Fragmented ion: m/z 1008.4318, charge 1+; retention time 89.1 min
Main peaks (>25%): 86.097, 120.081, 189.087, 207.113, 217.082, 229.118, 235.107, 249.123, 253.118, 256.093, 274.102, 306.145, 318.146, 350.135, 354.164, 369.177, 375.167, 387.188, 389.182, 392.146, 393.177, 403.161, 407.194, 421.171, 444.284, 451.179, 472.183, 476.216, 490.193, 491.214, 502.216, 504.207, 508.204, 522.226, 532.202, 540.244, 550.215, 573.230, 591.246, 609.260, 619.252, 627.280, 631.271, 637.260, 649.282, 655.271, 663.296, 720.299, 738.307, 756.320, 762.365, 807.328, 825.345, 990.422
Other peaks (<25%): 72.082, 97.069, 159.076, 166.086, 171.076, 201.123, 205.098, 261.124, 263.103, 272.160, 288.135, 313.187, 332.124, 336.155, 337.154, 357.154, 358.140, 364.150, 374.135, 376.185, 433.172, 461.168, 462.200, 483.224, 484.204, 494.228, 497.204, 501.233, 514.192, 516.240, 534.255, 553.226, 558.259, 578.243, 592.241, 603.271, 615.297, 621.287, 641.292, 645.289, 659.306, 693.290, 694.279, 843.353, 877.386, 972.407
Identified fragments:
166.086 → y1 +F
253.118 → y2 +S
354.164 → y3 +T
501.233 → y4 +F
558.259 → y5 +G
659.306 → y6 +T
235.107 → b2 +SF
350.135 → b3 +D
451.179 → b4 +T
508.204 → b5 +G
655.271 → b6 +F
756.320 → b7 +T
843.353 → b8 +S
336.155 → y3-H2O
483.224 → y4-H2O
540.244 → y5-H2O
641.292 → y6-H2O
433.172 → b4-H2O
490.193 → b5-H2O
637.260 → b6-H2O
738.307 → b7-H2O
825.345 → b8-H2O
207.113 → a2
627.280 → a6
990.422 → precursor-H2O
256.093 → internal-DTG-H2O
274.102 → internal-DTG
288.135 → internal-TGF-H2O
306.145 → internal-TGF
364.150 → internal-FDT
393.177 → internal-GFTS
407.194 → internal-TGFT
421.171 → internal-FDTG
120.081 → imm. F
Ranking: {"SFDTGFTSF": 0.99}
Modifications: none | Calculated monoisotopic mass: 1007.4236 Da | Error: +0.9 ppm | Intensity explained: 45% | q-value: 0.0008 | From protein: DnaJ homolog subfamily B member 6 (DNAJB6, O75190) | Observed mass: 1007.425 Da | Stretches of unproven order: S1-F2

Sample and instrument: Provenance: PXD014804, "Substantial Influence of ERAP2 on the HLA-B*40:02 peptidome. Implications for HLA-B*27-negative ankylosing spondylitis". The sample derives from Homo sapiens. Experimental condition: strain: HMy2.C1R transfected with HLA-B*40:02; material: B lymphoblastoid cells; extract: HLA class I-bound peptides (W6/32 immunoaffinity, acid elution). The peptides under study were measured in the absence of a protease digestion step. Fragment spectra were generated by HCD and measured on Q Exactive.